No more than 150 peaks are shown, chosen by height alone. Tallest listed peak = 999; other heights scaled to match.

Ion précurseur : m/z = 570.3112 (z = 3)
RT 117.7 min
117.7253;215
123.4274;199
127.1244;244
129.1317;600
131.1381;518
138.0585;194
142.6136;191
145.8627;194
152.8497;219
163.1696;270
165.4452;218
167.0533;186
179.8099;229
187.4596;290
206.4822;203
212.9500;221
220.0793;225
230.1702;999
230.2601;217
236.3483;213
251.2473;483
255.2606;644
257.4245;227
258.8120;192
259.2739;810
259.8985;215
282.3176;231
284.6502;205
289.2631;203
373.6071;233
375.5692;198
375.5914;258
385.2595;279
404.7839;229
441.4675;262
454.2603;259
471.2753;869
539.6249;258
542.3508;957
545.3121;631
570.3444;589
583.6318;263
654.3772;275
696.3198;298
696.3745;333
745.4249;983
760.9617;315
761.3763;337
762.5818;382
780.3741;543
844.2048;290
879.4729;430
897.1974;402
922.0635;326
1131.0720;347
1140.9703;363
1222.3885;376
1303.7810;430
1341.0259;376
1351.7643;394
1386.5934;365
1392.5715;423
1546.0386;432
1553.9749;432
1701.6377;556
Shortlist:
- (tmt)-ISDVTIADC(cam)EK(tmt) (confidence 90%)
Mods: a TMT 6/10/11-plex tag on the N-terminus, carbamidomethylation on C9 and a TMT 6/10/11-plex tag on K11
Theoretical neutral mass: 1707.9119 Da
Precursor mass error: -0.1 ppm
Intensity explained: 19%
Cleavages seen: 3 of 10
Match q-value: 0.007
Measured neutral mass: 1707.912 Da
Annotated peaks: {"230.17": "tag ion", "745.42": "b5", "545.31": "b3", "129.13": "tag reporter", "780.37": "y4", "131.14": "tag reporter", "127.12": "tag reporter"}

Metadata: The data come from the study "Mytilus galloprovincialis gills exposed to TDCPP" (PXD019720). The sample was prepared from Mytilus galloprovincialis. The sample: run type: fraction series; material: gills; mixed conditions: control, solvent control (acetone) and TDCPP 10 µg/L at 7 and 28 days; extract: high pH reversed-phase peptide fraction; fraction: fraction 3. For digestion, trypsin was used. Run on LTQ Orbitrap Elite.